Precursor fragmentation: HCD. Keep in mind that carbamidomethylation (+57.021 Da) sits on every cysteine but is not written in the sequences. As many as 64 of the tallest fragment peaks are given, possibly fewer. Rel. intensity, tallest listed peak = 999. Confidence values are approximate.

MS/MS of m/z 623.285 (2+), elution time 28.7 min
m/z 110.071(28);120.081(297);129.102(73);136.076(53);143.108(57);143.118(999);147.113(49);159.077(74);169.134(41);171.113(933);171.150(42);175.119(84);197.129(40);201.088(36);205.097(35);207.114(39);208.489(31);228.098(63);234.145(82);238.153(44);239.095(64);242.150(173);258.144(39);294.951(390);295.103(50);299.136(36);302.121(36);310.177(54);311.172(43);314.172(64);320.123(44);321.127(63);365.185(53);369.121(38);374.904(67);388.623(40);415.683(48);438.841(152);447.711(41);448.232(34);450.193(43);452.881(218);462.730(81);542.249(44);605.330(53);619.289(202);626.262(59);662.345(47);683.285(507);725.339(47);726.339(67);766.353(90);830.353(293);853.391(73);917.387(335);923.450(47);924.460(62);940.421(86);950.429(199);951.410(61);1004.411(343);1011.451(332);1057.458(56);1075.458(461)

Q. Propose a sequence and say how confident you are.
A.
* AVASSFGNM[+15.9949]MSK [95%]

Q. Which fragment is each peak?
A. y1 at 147.113; y2 at 234.145; y3 at 365.185; y5 at 626.262; y6 at 683.285; y7 at 830.353; y7++ at 415.683; y8 at 917.387; y9 at 1004.411; y10 at 1075.458; b2 at 171.113; b3 at 242.150; y1-H2O at 129.102; y6-CH4SO at 619.289; y7-CH4SO at 766.353; y8-CH4SO at 853.391; y8-H2O++ at 450.193; y9-CH4SO at 940.421; y10-CH4SO at 1011.451; b4-H2O at 311.172; a2 at 143.118; internal AS at 159.077; internal FG at 205.097; internal VAS at 258.144; imm F at 120.081

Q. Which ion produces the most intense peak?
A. At m/z 143.118: a2, corresponding to the first 2 residues (AV), charge 1+, minus CO.